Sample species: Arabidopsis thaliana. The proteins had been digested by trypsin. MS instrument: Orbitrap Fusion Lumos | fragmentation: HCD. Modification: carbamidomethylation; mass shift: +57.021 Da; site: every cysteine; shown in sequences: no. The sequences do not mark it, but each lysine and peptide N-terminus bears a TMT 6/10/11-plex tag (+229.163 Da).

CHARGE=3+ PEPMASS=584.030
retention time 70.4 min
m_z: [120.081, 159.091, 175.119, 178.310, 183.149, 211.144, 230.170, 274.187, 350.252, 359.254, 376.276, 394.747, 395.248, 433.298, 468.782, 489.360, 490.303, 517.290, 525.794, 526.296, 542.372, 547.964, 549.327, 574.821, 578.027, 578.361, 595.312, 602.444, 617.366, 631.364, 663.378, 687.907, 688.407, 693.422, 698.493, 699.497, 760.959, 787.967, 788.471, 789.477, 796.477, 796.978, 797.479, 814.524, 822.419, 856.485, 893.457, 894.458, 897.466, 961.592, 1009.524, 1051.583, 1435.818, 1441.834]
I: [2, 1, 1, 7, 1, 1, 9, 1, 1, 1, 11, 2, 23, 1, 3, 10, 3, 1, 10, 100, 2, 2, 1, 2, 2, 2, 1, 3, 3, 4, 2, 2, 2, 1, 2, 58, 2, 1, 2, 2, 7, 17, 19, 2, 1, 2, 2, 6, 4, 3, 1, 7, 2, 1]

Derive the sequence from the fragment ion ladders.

The precursor appears at m/z 584.030 with charge 3+; its neutral mass is 1749.068 Da.

y ladder as read from the C-terminus, with water plus a proton (19.018) as the base:
y1 376.276: +357.258 = K(+229.16)
y2 489.360: +113.084 = L/I
y3 602.444: +113.084 = L/I
y4 699.497: +97.053 = P
y5 814.524: +115.027 = D
y6 961.592: +147.068 = F
Delta mass, final y ion to intact peptide (MH+): 788.48 = residues not identified by this step

These singly charged ions give only part of the sequence: {788.48}FDPLLK. Mass does not tell L from I, so L stands for either.

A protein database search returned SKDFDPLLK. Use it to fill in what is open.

[+229.1629]-SK[+229.1629]D weighs 788.480, for the gap of 788.48.
Calculated mass 1749.065 Da; observed 1749.068 Da.

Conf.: 0.99
Labelled peaks:
376.276 → y1 +K
489.360 → y2 +L
602.444 → y3 +L
699.497 → y4 +P
350.252 → y4^2
814.524 → y5 +D
961.592 → y6 +F
395.248 → b3^2 +SKD
468.782 → b4^2 +F
1051.583 → b5 +D
526.296 → b5^2
574.821 → b6^2 +P
631.364 → b7^2 +L
687.907 → b8^2 +L
517.290 → b5-H2O^2
578.027 → parent-H2O^3
183.149 → int PL-CO
211.144 → int PL
120.081 → F immonium
230.170 → cleaved tag
578.361 → parent-H2O^3 M+1
688.407 → b8^2 M+1